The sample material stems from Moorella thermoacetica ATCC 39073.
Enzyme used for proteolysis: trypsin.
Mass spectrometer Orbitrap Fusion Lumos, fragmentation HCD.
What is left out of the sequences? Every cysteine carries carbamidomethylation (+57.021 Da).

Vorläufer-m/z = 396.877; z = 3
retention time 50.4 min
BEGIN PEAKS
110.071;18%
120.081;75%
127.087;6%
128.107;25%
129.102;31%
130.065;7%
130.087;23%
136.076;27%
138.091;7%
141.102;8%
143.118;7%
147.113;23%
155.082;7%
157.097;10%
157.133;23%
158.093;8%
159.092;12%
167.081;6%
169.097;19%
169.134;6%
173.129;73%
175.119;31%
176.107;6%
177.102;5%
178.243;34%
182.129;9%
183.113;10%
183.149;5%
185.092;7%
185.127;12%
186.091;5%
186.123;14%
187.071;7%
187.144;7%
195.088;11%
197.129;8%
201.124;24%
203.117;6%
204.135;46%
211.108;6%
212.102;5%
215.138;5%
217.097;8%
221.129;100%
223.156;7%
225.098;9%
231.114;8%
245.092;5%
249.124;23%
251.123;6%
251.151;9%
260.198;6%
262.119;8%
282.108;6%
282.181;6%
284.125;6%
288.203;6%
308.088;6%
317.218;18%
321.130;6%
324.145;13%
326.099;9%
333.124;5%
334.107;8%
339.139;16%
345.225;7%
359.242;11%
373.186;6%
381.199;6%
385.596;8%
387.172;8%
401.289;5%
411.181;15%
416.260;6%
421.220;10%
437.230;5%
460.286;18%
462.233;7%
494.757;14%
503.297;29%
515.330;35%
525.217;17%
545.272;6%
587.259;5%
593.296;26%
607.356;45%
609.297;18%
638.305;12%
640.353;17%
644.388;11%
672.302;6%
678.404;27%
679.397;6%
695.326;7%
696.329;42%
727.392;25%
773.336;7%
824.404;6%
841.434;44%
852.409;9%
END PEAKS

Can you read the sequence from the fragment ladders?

The precursor sits at m/z 396.877 with charge 3+, so the neutral mass is 1187.609 Da.

The y series goes from the C-terminus, and its starting value is water plus a proton (19.018):
y1 147.113: +128.095 = K
y2 204.135: +57.022 = G
y3 317.218: +113.083 = L/I
y4 503.297: +186.079 = W
y5 640.353: +137.056 = H
y6 727.392: +87.039 = S
y7 841.434: +114.042 = N
From the end of the y ladder to the whole peptide (MH+): 347.18 = an open gap

Start at 1.007 (a proton) and follow the b series from the N-terminus:
b2 201.124: +200.117 = a mass that would fit L/I + S, or T + V
b4 462.233: +261.109 = a mass that would fit F + N

The complement of y 841.434 lies 147.07 from b 201.124: F

Together the steps give [gap 200.117]FNSHWLGK, with each open stretch written as its mass. Any L could be I.

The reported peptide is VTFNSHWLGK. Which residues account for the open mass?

VT weighs 200.116, for the gap of 200.117.
Calculated mass 1187.609 Da; observed 1187.609 Da.

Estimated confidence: very high, 99%
Peaks accounted for:
Imm-H 110.071
Imm-F 120.081
y1-H2O 129.102
y1-NH3 130.087
y1 147.113
Imm-W 159.092
a2 173.129
b2-H2O 183.113
y2-H2O 186.123
b2 201.124
y2 204.135
y3 317.218
internal NSH-H2O 321.130
internal NSH 339.139
internal SHW 411.181
y7^2+ 421.220
internal HWL 437.230
b4 462.233
y8^2+ 494.757
y4 503.297
internal NSHW 525.217
y9^2+ 545.272
y5 640.353
y6 727.392
y7-NH3 824.404
y7 841.434